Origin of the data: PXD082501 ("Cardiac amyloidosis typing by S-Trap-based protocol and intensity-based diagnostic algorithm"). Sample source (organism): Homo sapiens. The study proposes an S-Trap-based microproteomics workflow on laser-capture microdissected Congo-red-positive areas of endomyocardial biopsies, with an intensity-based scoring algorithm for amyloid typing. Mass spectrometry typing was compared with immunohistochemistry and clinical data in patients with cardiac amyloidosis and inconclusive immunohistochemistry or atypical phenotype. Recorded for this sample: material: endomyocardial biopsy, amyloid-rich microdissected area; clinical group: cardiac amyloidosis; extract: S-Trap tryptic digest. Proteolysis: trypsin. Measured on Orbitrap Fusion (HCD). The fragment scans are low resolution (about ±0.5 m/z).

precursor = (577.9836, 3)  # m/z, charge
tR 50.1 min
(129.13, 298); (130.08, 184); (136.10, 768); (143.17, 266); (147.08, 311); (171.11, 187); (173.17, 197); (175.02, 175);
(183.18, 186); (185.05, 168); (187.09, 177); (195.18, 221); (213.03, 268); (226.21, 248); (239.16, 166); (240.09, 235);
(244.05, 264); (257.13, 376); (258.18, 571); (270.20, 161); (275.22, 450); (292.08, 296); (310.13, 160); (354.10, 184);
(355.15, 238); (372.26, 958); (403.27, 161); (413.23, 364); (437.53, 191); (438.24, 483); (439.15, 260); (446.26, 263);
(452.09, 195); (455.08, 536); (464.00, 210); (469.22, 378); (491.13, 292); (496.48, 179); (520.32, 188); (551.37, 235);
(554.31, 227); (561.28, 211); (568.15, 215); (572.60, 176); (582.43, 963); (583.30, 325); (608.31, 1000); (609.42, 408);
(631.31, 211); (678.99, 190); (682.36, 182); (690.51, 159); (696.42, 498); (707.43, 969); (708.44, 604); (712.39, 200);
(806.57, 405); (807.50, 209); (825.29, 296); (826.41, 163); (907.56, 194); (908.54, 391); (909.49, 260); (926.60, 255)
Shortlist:
1. NK[+14.0157]DPLNETVVGLYQK 55%
2. NKD[+14.0157]PLNETVVGLYQK 35%
Identified fragments (first sequence): 129.13 y1-H2O or b2++, 136.10 Y immonium, 147.08 y1, 239.16 b2-H2O, 257.13 b2, 258.18 y2-NH3, 275.22 y2, 355.15 b3-NH3, 372.26 b3, 413.23 b7++, 438.24 y3, 464.00 b8++, 469.22 b4, 551.37 y4, 582.43 b5, 583.30 b5 iso1, 608.31 y5, 609.42 y5 iso1, 696.42 b6, 707.43 y6, 806.57 y7, 807.50 y7 iso1, 907.56 y8, 926.60 b8